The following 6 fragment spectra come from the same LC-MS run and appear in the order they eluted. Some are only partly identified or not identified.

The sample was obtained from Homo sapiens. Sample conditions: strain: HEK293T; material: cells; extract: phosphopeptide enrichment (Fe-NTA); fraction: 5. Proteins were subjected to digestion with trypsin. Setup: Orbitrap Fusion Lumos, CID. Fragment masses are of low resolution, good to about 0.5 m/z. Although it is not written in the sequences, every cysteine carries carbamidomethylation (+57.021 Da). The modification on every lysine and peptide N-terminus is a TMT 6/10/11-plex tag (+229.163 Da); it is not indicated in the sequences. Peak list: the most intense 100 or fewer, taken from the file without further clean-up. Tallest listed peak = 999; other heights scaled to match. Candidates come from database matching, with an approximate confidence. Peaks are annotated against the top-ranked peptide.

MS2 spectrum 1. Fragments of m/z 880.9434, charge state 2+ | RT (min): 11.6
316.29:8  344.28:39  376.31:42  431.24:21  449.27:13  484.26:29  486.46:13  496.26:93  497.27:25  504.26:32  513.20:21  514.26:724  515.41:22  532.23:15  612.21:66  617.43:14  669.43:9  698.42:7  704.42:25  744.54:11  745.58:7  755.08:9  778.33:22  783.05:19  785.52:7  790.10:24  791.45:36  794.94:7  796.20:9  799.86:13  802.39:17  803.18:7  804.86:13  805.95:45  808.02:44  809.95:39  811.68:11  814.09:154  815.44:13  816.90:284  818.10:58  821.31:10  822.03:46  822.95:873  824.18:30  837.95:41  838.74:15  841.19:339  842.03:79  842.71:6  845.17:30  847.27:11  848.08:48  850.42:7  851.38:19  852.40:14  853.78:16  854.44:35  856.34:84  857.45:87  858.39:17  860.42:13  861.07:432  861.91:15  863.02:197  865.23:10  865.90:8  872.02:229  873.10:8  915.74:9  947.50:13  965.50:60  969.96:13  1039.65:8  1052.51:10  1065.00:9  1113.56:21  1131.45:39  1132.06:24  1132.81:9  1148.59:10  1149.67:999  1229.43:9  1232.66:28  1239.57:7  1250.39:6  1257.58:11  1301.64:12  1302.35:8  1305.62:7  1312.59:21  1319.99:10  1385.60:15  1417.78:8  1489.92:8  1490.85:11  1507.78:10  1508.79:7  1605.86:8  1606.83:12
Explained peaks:
- b1, 344.28
- y1, 376.31
- b2, 431.24
- y2, 504.26
- b3-H3PO4, 514.26
- b3-H3PO4 isotope, 515.41
- b3, 612.21
- b5-H3PO4, 698.42
- y4, 704.42
- b5-H2O, 778.33
- y5, 791.45
- p-H2O++, 872.02
- y7, 965.50
- y9, 1149.67
- y10-H3PO4, 1232.66
- y10-H2O, 1312.59
Match: NST(ph)PSSSSSLQK
Probability: 80%
Other candidates: NSTPS(ph)SSSSLQK (10%)
The fragments leave the site open.
Taxon: Homo sapiens

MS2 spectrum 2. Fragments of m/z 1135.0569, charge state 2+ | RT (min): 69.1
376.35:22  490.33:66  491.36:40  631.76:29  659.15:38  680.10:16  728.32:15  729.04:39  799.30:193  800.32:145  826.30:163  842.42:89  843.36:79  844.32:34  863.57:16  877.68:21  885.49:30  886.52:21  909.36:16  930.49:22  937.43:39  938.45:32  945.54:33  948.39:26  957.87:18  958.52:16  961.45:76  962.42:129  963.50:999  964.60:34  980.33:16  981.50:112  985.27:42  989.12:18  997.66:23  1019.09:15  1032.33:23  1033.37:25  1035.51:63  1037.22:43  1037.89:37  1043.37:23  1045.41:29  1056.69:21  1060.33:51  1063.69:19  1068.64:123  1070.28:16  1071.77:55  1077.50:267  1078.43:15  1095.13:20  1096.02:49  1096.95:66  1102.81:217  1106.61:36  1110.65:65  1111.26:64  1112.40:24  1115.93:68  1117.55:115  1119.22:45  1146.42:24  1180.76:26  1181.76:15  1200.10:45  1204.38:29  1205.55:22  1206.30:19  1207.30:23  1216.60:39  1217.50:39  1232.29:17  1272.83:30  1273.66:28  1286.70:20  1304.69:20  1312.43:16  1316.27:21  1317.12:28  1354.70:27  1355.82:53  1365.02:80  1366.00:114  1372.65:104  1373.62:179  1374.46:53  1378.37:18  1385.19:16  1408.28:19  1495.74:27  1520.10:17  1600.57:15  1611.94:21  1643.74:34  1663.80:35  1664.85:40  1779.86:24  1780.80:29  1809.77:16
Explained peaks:
- y2, 490.33
- y5, 799.30
- b7, 885.49
- b7 isotope, 886.52
- y6-H2O, 948.39
- b8, 1032.33
- y7-H2O, 1035.51
- y8-H2O, 1106.61
- a9, 1117.55
- b10, 1216.60
- y10-H3PO4, 1286.70
- b12-H3PO4, 1372.65
- y11-H2O, 1495.74
- y13-H2O, 1663.80
- b15, 1779.86
- b15 isotope, 1780.80
Match: SSSPAPEFLASS(ph)PPDNK
Probability: 55%
Other candidates: SSSPAPEFLAS(ph)SPPDNK (35%)
The fragments leave the site open.
Taxon: Homo sapiens

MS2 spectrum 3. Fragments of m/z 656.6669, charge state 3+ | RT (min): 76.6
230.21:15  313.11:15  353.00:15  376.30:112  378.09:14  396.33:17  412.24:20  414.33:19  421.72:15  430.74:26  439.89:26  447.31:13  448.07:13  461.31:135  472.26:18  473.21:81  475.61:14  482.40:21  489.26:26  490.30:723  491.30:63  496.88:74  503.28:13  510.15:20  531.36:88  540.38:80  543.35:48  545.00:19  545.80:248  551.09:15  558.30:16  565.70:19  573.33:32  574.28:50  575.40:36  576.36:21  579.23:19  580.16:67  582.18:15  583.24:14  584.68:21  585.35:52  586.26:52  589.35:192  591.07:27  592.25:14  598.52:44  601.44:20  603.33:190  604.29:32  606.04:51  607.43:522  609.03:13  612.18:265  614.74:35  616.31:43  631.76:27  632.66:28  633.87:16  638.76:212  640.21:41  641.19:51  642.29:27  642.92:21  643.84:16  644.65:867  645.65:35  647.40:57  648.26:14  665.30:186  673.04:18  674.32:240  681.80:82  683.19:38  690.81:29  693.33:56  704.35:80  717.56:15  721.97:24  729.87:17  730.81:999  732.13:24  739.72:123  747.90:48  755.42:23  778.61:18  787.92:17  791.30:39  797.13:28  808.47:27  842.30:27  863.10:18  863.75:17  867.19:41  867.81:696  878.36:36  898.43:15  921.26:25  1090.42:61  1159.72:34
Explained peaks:
- y1, 376.30
- b7-H3PO4++, 461.31
- y2-NH3, 473.21
- y2, 490.30
- y2 isotope, 491.30
- b8-H3PO4++, 496.88
- b9-H3PO4++, 540.38
- b8++, 545.80
- y3-H2O, 585.35
- b9++, 589.35
- y3, 603.33
- y3 isotope, 604.29
- b4-NH3, 665.30
- b11-H2O++, 674.32
- b12-H3PO4++, 690.81
- y4, 704.35
- b12-H2O++, 730.81
- b12++, 739.72
- b13-H3PO4++, 747.90
- b8, 1090.42
Match: AIS(ph)TGS(ph)LASSTLNK
Probability: 65%
Other candidates: AIST(ph)GS(ph)LASSTLNK (20%); AIS(ph)T(ph)GSLASSTLNK (10%)
The fragments leave the site open.
Taxon: Homo sapiens

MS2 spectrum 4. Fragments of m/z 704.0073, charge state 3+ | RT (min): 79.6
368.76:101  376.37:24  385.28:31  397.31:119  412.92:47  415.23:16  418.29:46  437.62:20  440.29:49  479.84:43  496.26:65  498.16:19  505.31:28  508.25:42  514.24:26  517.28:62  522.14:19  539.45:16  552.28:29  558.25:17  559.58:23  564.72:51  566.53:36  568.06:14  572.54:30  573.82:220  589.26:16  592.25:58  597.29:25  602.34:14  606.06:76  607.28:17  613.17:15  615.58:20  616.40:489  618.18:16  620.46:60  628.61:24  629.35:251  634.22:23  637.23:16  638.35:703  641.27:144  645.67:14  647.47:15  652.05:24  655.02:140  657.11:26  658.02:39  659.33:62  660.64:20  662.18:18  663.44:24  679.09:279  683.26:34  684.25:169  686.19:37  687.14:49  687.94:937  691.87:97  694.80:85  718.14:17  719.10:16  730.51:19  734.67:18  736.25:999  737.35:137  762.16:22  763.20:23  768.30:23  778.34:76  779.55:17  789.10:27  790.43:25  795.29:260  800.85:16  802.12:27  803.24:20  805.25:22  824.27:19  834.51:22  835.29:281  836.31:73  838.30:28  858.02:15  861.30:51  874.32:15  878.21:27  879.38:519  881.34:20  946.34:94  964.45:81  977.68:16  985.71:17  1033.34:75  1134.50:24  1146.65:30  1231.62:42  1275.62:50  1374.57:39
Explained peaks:
- y6++, 368.76
- y3, 385.28
- b3, 505.31
- b9++, 517.28
- y4, 552.28
- b10++, 573.82
- y11++, 616.40
- b11-H2O++, 629.35
- b11++ or y6-H3PO4, 638.35
- b5, 663.44
- b12-H2O++, 679.09
- b12++, 687.94
- y6, 736.25
- b6, 778.34
- y7, 835.29
- y7 isotope, 836.31
- b7-H2O, 861.30
- b7, 879.38
- y8-H2O, 946.34
- y8, 964.45
- b9, 1033.34
- y10, 1134.50
- b10, 1146.65
- y11, 1231.62
- b11, 1275.62
- b12, 1374.57
Match: SMGTGDTPGLEVPSS(ph)PLR
Probability: 95%
Formula: C83[13C]4H146N22[15N]O33PS | Monoisotopic mass: 2109.0016 Da | Taxon: Homo sapiens

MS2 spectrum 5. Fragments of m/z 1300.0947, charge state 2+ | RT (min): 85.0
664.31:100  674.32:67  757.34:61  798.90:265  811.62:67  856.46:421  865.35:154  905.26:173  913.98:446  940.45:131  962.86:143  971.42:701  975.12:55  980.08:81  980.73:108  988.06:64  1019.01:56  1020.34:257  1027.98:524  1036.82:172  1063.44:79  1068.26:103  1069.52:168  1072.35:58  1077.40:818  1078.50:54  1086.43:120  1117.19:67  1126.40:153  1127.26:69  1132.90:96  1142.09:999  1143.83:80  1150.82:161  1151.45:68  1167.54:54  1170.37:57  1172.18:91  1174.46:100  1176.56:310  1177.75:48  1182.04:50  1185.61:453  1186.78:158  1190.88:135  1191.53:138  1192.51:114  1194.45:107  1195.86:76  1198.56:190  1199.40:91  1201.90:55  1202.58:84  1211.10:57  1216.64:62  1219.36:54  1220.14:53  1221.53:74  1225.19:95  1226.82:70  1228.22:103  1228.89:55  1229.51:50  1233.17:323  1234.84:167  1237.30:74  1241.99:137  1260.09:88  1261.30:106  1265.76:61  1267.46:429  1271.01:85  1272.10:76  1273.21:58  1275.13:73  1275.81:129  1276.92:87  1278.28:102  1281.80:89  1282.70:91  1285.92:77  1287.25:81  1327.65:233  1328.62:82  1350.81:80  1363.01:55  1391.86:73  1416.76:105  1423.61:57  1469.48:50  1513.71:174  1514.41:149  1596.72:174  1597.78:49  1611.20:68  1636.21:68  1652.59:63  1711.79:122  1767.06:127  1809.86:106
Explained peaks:
- b2, 674.32
- b9-H3PO4++, 798.90
- b10-H3PO4++, 856.46
- y8, 905.26
- b11-H3PO4++, 913.98
- b4, 940.45
- b12-H3PO4++, 971.42
- b12++, 1020.34
- b13-H3PO4++, 1027.98
- b5, 1069.52
- b14-H3PO4++ or b13++, 1077.40
- y9, 1086.43
- b14++, 1126.40
- y16++ or b15-H3PO4++, 1142.09
- y10-H3PO4, 1174.46
- b16-H3PO4++, 1185.61
- b6, 1198.56
- b6 isotope, 1199.40
- b7, 1327.65
- b7 isotope, 1328.62
- b8, 1513.71
- b9-H3PO4, 1596.72
- b9-H3PO4 isotope, 1597.78
- b10-H3PO4, 1711.79
- b10, 1809.86
Match: SKHEEEEWT(ph)DDDLVESL
Probability: 99%
Formula: C103[13C]8H170N23[15N]2O44P | Monoisotopic mass: 2598.1780 Da | Taxon: Homo sapiens

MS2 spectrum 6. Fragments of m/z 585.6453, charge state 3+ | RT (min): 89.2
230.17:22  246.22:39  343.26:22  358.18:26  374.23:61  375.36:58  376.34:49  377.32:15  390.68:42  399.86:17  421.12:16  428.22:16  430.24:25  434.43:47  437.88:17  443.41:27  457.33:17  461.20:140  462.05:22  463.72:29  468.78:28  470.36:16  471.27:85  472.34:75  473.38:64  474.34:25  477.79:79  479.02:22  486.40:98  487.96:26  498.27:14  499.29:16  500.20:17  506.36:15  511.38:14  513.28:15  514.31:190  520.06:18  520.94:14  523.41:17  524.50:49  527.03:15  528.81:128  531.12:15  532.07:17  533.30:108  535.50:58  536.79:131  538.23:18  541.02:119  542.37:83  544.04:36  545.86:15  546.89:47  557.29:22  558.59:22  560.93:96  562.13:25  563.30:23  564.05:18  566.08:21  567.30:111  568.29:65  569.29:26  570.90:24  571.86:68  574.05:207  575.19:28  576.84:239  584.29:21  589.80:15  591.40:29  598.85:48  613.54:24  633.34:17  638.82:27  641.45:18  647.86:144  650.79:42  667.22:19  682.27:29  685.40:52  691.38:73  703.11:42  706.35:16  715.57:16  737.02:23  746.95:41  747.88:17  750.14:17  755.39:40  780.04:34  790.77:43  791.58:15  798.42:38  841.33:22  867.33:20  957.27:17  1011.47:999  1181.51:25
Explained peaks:
- y2, 246.22
- b1, 358.18
- y3, 374.23
- y8-H3PO4++, 430.24
- b6-H3PO4++, 434.43
- y4, 461.20
- y4 isotope, 462.05
- b2, 471.27
- b7-H3PO4++, 477.79
- b8-H3PO4++, 542.37
- y5-NH3, 557.29
- b3-NH3, 567.30
- b8++, 591.40
- b9-H3PO4++, 598.85
- b9++, 647.86
- b4, 685.40
- b11++, 755.39
- b5, 798.42
- b8, 1181.51
Match: QLLTLS(ph)SELSQAR
Probability: 70%
Other candidates: QLLTLSS(ph)ELSQAR (25%)
The fragments leave the site open.
Taxon: Homo sapiens